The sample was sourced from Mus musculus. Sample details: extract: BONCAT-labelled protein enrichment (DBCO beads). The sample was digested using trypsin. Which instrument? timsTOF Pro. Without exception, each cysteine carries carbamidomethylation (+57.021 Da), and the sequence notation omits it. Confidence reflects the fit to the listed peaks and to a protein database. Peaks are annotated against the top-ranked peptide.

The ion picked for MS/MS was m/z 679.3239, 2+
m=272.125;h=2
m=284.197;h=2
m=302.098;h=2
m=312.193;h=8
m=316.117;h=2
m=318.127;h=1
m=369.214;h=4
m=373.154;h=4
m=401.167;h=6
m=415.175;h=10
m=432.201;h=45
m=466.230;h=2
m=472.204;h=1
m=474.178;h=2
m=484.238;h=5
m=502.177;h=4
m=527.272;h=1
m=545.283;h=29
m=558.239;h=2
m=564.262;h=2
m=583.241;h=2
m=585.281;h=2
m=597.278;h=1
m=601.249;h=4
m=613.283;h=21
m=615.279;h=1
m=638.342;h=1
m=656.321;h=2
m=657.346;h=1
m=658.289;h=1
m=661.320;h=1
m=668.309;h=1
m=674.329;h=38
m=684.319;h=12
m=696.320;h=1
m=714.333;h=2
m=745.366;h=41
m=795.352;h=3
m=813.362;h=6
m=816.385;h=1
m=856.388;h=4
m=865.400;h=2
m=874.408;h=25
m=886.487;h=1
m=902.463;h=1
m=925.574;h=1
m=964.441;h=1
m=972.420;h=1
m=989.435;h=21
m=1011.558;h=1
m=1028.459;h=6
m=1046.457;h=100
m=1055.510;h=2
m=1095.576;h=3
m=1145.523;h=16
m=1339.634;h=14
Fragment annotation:
272.13,int VGD
284.20,a(3)
302.10,int GDE
312.19,b(3)
369.21,b(4)
401.17,int VGDE
415.18,y(3)-17
432.20,y(3)
466.23,b(5)-18
484.24,b(5)
527.27,y(4)-18
545.28,y(4)
564.26,y(10)-18^2+
613.28,b(6)
656.32,y(5)-18
674.33,y(5)
684.32,b(7)
745.37,y(6)
795.35,b(8)-18
813.36,b(8)
874.41,y(7)
989.44,y(8)
1046.46,y(9)
1145.52,y(10)
Leading candidate: (+27.99)-ALVGDEAELPCR
Est. probability: 90%
Modified residues: formylation on the N-terminus
Molecular formula: C56H92N16O21S
Monoisotopic mass: 1356.6344 Da
Intensity explained: 85%
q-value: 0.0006
Protein's organism: Mus musculus
Order taken from the database: A1-L2, P10-R12